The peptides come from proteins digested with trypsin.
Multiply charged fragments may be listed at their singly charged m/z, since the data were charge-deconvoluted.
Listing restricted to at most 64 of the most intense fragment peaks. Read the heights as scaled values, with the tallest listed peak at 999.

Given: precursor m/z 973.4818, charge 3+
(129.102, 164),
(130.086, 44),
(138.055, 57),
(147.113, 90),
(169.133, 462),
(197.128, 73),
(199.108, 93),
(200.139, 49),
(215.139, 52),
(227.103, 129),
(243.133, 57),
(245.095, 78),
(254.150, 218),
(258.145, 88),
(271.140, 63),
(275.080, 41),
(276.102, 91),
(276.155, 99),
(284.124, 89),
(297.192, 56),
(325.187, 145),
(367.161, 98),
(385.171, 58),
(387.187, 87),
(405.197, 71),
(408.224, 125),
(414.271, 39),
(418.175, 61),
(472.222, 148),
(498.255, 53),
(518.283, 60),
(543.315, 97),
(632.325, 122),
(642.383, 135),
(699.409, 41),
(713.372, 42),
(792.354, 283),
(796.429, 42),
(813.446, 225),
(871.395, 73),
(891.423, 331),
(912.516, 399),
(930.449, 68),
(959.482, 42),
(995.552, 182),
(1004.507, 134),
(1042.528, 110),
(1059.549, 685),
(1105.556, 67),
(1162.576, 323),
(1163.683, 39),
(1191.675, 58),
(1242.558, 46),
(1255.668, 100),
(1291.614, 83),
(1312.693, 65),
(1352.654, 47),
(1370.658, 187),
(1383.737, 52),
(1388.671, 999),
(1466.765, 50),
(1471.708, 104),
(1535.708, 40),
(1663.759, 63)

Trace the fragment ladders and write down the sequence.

Precursor m/z 973.4818, charge 3+, neutral mass 2917.424 Da.

The y series goes from the C-terminus, and its starting value is water plus a proton (19.018):
y1 147.113: +128.095 = K
y2 276.155: +129.042 = E
y3 405.197: +129.042 = E
y4 518.283: +113.086 = L/I
y5 632.325: +114.042 = N
y6 792.354: +160.029 = C(+57.02)
y7 891.423: +99.069 = V
y8 1004.507: +113.084 = L/I
y9 1105.556: +101.049 = T
y10 1162.576: +57.020 = G
y11 1291.614: +129.038 = E
y12 1388.671: +97.057 = P
y13 1535.708: +147.037 = M(+15.99)
y? 1663.759: +128.051 = possibly Q, or A + G
From the last y ion up to MH+: 1254.67 = an unresolved gap

For the b series, read from the N-terminus and start from a proton (1.007):
b2 200.139: +199.132 = possibly A + K
b4 414.271: +214.132 = possibly L/I + T
b5 543.315: +129.044 = E
b6 642.383: +99.068 = V
b7 699.409: +57.026 = G
b8 813.446: +114.037 = N
b9 912.516: +99.070 = V
b10 1059.549: +147.033 = M(+15.99)
b12 1255.668: +196.119 = possibly P + V
b13 1312.693: +57.025 = G
b14 1383.737: +71.044 = A

These steps get as far as (199.132 Da)(214.132 Da)EVGNVM[Oxidation](196.119 Da)GAM[Oxidation]PEGTLVC[Carbamidomethyl]NLEEK, leaving the gaps open. L is written for L/I.

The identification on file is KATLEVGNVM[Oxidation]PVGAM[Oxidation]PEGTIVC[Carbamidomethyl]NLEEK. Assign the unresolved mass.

KA weighs 199.132, for the gap of 199.132.
TL weighs 214.132, for the gap of 214.132.
PV weighs 196.121, for the gap of 196.119.
Peptide mass: 2917.424 Da (calculated).

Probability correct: 0.99
Annotated peaks:
129.102	y1-H2O
130.086	y1-NH3
147.113	y1
169.133	int PV-CO
197.128	int PV
199.108	int PE-CO
200.139	b2
215.139	int TL
227.103	int PE
243.133	int LE
245.095	int M[Oxidation]P
254.150	int PVG
258.145	y2-H2O
271.140	int VGN
275.080	int C[Carbamidomethyl]N
276.102	int GAM[Oxidation]
276.155	y2
284.124	int PEG
325.187	int PVGA
385.171	int PEGT
387.187	y3-H2O
405.197	y3
414.271	b4
418.175	int GNVM[Oxidation]
472.222	int PVGAM[Oxidation]
498.255	int PEGTI
518.283	y4
543.315	b5
632.325	y5
642.383	b6
699.409	b7
792.354	y6
813.446	b8
891.423	y7
912.516	b9
930.449	y17++
995.552	b10-CH4SO
1004.507	y8
1042.528	b10-NH3
1059.549	b10
1105.556	y9
1162.576	y10
1191.675	b12-CH4SO
1255.668	b12
1291.614	y11
1312.693	b13
1370.658	y12-H2O
1383.737	b14
1388.671	y12
1466.765	b15-CH4SO
1471.708	y13-CH4SO
1535.708	y13
1663.759	y15